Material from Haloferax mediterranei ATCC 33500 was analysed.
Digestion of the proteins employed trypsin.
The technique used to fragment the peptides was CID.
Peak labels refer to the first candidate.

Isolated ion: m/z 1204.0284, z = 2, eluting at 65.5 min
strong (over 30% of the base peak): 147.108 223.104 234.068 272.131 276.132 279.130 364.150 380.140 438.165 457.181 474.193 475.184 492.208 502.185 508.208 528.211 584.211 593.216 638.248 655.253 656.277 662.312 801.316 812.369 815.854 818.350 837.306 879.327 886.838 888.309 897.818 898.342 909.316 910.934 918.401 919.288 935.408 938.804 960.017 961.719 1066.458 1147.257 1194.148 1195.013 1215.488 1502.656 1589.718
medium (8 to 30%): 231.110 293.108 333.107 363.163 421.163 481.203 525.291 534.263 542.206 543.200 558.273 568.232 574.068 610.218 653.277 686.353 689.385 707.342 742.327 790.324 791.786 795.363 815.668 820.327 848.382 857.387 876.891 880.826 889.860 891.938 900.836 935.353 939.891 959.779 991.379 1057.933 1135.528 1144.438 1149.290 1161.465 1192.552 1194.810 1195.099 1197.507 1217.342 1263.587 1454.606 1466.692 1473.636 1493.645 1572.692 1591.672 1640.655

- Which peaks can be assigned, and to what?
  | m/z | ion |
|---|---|
| 662.312 | y6 |
| 848.382 | y7 +W |
| 935.408 | y8 +S |
| 1135.528 | y10 +SI |
| 1192.552 | y11 +G |
| 1263.587 | y12 +A |
| 1589.718 | y15 +PND |
| 795.363 | y15++ |
| 876.891 | y16++ +Y |
| 1066.458 | y19++ +SEY |
| 276.132 | b2 +QF |
| 363.163 | b3 +S |
| 492.208 | b4 +E |
| 1144.438 | b9 |
| 1215.488 | b10 +A |
| 918.401 | y8-NH3 |
| 1572.692 | y15-NH3 |
| 1057.933 | y19-NH3++ |
| 474.193 | b4-H2O |
| 475.184 | b4-NH3 |
| 638.248 | b5-NH3 |
| 801.316 | b6-NH3 |
| 898.342 | b7-NH3 |
| 1454.606 | b13-H2O |
| 1195.013 | prec-H2O++ |
| 364.150 | internal FSE |
| 380.140 | internal SEY |

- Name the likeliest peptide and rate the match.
  QFSEYYPNDAGSISWQDANSK
Confidence: confident

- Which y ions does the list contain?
  y6, y7, y8, y10, y11, y12, y15, y16 and y19.

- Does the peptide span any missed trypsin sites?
  No.